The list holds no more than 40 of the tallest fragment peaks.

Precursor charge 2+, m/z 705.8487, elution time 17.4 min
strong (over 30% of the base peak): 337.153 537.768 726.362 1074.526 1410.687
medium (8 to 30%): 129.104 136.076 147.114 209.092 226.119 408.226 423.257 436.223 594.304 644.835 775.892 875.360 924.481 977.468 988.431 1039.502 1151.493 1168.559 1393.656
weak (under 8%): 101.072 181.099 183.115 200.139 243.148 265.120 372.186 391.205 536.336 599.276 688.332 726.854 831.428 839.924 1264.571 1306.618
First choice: NKEDC[+57.0215]VEIYIK
Confidence in the match: 99%
Modified residues: carbamidomethylation on C5
Theoretical neutral mass: 1409.6861 Da
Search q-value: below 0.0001
Source protein: L-selectin (SELL, P14151)
Position in protein: 124-134
Order not shown by the fragments: N1-K2, C5-E7
Marked peaks: 147.114 [y1], 423.257 [y3], 536.336 [y4], 924.481 [y7], 1039.502 [y8], 1168.559 [y9], 243.148 [b2], 372.186 [b3], 875.360 [b7], 988.431 [b8], 1151.493 [b9], 1264.571 [b10], 226.119 [b2-NH3], 1410.687 [prec], 136.076 [immonium Y]

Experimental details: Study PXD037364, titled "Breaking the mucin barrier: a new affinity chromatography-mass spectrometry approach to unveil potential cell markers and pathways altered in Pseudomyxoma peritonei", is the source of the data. The study covers Homo sapiens and Trypanosoma cruzi cruzi. Enzyme used for proteolysis: trypsin. Spectra from TripleTOF 6600.